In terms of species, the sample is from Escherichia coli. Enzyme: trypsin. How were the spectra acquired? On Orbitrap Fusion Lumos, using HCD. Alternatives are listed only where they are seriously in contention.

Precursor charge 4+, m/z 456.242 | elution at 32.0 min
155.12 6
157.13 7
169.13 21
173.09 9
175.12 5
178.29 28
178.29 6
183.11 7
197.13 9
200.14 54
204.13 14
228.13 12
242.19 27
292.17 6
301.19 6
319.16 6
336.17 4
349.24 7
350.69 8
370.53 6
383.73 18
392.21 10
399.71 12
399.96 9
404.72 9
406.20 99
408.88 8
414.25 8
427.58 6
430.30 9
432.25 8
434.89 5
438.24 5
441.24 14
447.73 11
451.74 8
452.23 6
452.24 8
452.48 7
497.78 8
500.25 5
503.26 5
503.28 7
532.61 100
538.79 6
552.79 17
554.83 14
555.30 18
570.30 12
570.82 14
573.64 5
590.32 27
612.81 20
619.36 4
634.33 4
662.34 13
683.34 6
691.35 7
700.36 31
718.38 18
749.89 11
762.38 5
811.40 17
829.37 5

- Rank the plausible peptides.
  * RFNHGAQPPVQSALDGK (prob. 99%)

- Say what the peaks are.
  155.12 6 unknown
157.13 7 unknown
169.13 21 unknown
173.09 9 unknown
175.12 5 unknown
178.29 28 unknown
178.29 6 unknown
183.11 7 unknown
197.13 9 unknown
200.14 54 unknown
204.13 14 y2
228.13 12 unknown
242.19 27 unknown
292.17 6 unknown
301.19 6 unknown
319.16 6 y3
336.17 4 unknown
349.24 7 unknown
350.69 8 y7-H2O++
370.53 6 unknown
383.73 18 unknown
392.21 10 unknown
399.71 12 unknown
399.96 9 unknown
404.72 9 unknown
406.20 99 b7++
408.88 8 unknown
414.25 8 unknown
427.58 6 unknown
430.30 9 unknown
432.25 8 y4
434.89 5 unknown
438.24 5 unknown
441.24 14 unknown
447.73 11 unknown
451.74 8 parent-H2O++++
452.23 6 unknown
452.24 8 unknown
452.48 7 unknown
497.78 8 unknown
500.25 5 unknown
503.26 5 b9++
503.28 7 y5
532.61 100 unknown
538.79 6 unknown
552.79 17 b10++
554.83 14 unknown
555.30 18 unknown
570.30 12 unknown
570.82 14 unknown
573.64 5 unknown
590.32 27 y6
612.81 20 unknown
619.36 4 unknown
634.33 4 unknown
662.34 13 unknown
683.34 6 b6
691.35 7 unknown
700.36 31 unknown
718.38 18 y7
749.89 11 unknown
762.38 5 unknown
811.40 17 b7
829.37 5 unknown